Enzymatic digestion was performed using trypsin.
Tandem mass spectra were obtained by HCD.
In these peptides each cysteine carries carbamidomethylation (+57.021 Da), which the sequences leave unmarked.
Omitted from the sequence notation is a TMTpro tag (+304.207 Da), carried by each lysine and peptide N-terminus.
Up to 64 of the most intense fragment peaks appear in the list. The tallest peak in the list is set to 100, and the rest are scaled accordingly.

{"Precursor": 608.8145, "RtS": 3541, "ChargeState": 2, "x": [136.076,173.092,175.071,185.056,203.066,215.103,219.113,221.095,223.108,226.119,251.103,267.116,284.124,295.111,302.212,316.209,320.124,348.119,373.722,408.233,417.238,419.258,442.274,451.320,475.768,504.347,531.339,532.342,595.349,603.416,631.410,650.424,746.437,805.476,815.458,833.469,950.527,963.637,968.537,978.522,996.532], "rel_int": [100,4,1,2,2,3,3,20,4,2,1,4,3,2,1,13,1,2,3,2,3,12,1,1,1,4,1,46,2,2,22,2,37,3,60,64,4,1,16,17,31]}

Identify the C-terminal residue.
The residue is alanine (A).

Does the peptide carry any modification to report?
None.

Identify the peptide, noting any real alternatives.
NLVDSYMA (firm)

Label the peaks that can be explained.
136.08 -> Imm-Y, 175.07 -> int. DS-28, 185.06 -> int. DS-18, 203.07 -> int. DS, 215.10 -> int. VD, 221.10 -> y2, 223.11 -> int. SY-28, 251.10 -> int. SY, 267.12 -> int. YM-28, 295.11 -> int. YM, 419.26 -> b1, 504.35 -> a2, 532.34 -> b2, 603.42 -> a3, 631.41 -> b3, 746.44 -> b4, 805.48 -> a5, 815.46 -> b5-18, 833.47 -> b5, 968.54 -> a6, 978.52 -> b6-18, 996.53 -> b6

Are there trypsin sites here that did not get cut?
No.